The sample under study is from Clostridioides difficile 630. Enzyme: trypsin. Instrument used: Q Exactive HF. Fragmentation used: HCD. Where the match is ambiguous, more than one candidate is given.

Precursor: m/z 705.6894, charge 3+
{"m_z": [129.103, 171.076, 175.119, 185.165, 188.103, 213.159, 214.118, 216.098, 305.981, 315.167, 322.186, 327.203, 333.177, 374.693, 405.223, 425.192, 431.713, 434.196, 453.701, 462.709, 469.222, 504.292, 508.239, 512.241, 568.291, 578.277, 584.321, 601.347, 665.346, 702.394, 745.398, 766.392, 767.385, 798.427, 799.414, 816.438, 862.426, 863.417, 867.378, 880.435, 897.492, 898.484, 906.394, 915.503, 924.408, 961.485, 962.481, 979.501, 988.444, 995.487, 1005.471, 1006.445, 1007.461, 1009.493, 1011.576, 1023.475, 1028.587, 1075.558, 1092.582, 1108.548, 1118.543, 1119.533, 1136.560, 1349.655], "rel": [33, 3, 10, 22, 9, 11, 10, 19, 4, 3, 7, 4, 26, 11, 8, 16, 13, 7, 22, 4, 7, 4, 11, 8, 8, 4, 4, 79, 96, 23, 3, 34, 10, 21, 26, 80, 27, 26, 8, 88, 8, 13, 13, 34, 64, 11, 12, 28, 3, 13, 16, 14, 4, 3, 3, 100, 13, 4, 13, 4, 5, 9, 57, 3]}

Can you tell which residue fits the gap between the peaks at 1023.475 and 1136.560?
It works out to 113.085, which fits leucine or isoleucine (L/I) (residue mass 113.084).

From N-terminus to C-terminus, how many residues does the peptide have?
The peptide is 19 residues long.

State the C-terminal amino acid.
Arginine, i.e. R.

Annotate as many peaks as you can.
1023.475 is b10, 665.346 is y5, 880.435 is y7, 816.438 is y7-CH4SO, 601.347 is y5-CH4SO, 924.408 is b9, 1136.560 is b11, 766.392 is y6, 915.503 is y8-CH4SO, 979.501 is y8, 862.426 is y7-H2O, 333.177 is y5^2, 863.417 is y7-NH3, 702.394 is y6-CH4SO, 185.165 is internal VL-CO, 453.701 is b9-H2O^2, 216.098 is internal NT, 1005.471 is b10-H2O, 425.192 is b8-H2O^2, 1006.445 is b10-NH3, 1092.582 is y9, 906.394 is b9-H2O, 431.713 is y7-H2O^2, 1028.587 is y9-CH4SO, 962.481 is y8-NH3, 213.159 is internal VL, 961.485 is y8-H2O, 374.693 is y6-H2O^2, 508.239 is b4, 214.118 is internal VN, 175.119 is y1, 188.103 is b3-H2O^2, 1119.533 is b11-NH3, 568.291 is y4, 512.241 is b10^2, 867.378 is b8, 405.223 is y3-CH4SO, 469.222 is y3, 434.196 is b8^2, 322.186 is y2, 1118.543 is b11-H2O, 462.709 is b9^2, 1075.558 is y9-NH3, 327.203 is internal LVN, 504.292 is y4-CH4SO, 315.167 is internal VNT, 1349.655 is b13

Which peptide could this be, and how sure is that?
1) KTYDSGNTGVLVNTPVM[Oxidation]FR, 99%